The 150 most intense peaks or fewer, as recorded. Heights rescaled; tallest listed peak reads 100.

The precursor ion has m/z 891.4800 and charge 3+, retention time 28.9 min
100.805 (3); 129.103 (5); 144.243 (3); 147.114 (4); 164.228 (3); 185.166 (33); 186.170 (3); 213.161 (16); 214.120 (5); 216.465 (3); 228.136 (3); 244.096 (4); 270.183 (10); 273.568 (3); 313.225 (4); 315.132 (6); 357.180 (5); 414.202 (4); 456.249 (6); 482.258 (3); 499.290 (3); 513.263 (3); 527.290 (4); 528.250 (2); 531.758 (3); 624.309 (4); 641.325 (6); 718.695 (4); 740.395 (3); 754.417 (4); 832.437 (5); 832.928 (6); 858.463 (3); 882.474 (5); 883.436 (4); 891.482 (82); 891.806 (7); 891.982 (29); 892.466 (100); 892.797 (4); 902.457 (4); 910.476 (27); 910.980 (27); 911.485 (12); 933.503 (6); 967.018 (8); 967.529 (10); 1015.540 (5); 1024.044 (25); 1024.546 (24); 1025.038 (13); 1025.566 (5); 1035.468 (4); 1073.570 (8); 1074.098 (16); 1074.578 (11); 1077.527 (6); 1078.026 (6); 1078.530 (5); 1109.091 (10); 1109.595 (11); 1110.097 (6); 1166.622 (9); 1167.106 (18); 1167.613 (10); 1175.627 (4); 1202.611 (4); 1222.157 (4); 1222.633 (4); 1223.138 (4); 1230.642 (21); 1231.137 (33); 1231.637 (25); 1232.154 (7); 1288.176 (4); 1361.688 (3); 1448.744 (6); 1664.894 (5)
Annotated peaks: y1-H2O 129.103; y1 147.114; a2 185.166; a2+i 186.170; b2 213.161; VN internal 214.120; NI internal 228.136; GAD internal 244.096; b3 270.183; GADA internal 315.132; LGAD internal 357.180; b5 456.249; a6 499.290; b6 527.290; b8 740.395; y16^2 832.437; y8-H2O 858.463; precursor^3 891.482; y18^2 910.476; y18^2+i 910.980; y18^2+2i 911.485; y9 933.503; y19^2 967.018; y20-NH3^2 1015.540; y20^2 1024.044; y20^2+i 1024.546; y21^2 1073.570; y22^2 1109.091; y22^2+i 1109.595; y22^2+2i 1110.097; y23^2 1166.622; y11 1175.627; y25^2 1230.642; y25^2+i 1231.137; y25^2+2i 1231.637; y14 1448.744
Plausible peptides: {"VLGADAVNIGVSQSSVNKGESLLDTAK": "99%"}
Mods: none
Matched intensity: 57%
Bond coverage: 13 of 26
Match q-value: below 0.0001
Protein: Aspartate carbamoyltransferase (pyrB, A0A8S0W9S8)
Protein positions: 68-94
Protein's organism: Acididesulfobacillus acetoxydans

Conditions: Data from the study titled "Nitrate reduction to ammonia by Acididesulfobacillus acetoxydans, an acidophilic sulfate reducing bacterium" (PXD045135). Sample organism: Acididesulfobacillus acetoxydans. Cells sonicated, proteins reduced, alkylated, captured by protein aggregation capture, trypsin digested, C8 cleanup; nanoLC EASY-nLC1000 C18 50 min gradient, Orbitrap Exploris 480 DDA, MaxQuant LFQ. Conditions of this sample: strain: DSM 29876; material: cells; medium: anoxic basal medium with glycerol and yeast extract; time: mid-exponential phase; treatment: sulfate as electron acceptor (20 mM sulfate). Proteins were digested with trypsin. The fragmentation method was HCD, and the measurements were made on Orbitrap Exploris 480.